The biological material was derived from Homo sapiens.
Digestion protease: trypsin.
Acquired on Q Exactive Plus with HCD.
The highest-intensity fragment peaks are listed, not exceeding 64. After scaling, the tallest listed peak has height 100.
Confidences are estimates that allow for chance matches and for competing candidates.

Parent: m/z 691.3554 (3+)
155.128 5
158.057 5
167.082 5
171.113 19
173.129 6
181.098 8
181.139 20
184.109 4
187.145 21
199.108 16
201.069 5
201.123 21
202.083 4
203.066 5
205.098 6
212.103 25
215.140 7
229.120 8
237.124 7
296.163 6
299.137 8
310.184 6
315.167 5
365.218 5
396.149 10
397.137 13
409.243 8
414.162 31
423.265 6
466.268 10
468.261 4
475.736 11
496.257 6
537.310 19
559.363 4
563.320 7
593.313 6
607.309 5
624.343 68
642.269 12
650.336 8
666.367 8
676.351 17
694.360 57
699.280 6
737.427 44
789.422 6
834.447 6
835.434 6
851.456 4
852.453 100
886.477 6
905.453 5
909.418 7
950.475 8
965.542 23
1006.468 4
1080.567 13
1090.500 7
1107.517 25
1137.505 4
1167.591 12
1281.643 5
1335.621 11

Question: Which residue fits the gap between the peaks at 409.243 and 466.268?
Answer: The match is glycine (G): gap 57.025, residue mass 57.021.

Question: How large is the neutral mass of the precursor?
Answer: First m/z − 1.00728, then × 3: 2071.044 Da.

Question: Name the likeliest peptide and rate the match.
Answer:
#1 TPPLGPMPNSDIDLSNLER[Label:13C(6)]: firm

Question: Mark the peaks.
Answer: 171.11 [a2] | 173.13 [int(LS-CO)] | 181.10 [b2-H2O] | 181.14 [y1] | 184.11 [int(PN-CO)] | 199.11 [b2] | 201.12 [int(LS)] | 202.08 [int(NS)] | 203.07 [int(SD)] | 212.10 [int(PN)] | 229.12 [int(DI)] | 296.16 [b3] | 299.14 [int(PNS)] | 310.18 [y2] | 315.17 [int(LSN)] | 365.22 [int(PPLG)] | 409.24 [b4] | 414.16 [int(PNSD)] | 423.27 [y3] | 466.27 [b5] | 496.26 [int(PLGPM)] | 537.31 [y4] | 563.32 [b6] | 593.31 [int(PPLGPM)] | 607.31 [y5-NH3] | 624.34 [y5] | 666.37 [a7] | 676.35 [b7-H2O] | 694.36 [b7] | 737.43 [y6] | 834.45 [y7-H2O] | 835.43 [y7-NH3] | 852.45 [y7] | 905.45 [b9] | 965.54 [y8] | 1080.57 [y9] | 1090.50 [b11-NH3] | 1107.52 [b11] | 1167.59 [y10] | 1281.64 [y11] | 1335.62 [b13]

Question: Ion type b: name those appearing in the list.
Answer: b2, b3, b4, b5, b6, b7, b9, b11 and b13.

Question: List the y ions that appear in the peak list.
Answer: y1, y2, y3, y4, y5, y6, y7, y8, y9, y10 and y11.

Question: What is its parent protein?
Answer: Large ribosomal subunit protein mL38 (MRPL38, Q96DV4), residues 29 to 47.

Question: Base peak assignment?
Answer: m/z 852.453, ion y7, the last 7 residues (DLSNLER), charge 1+.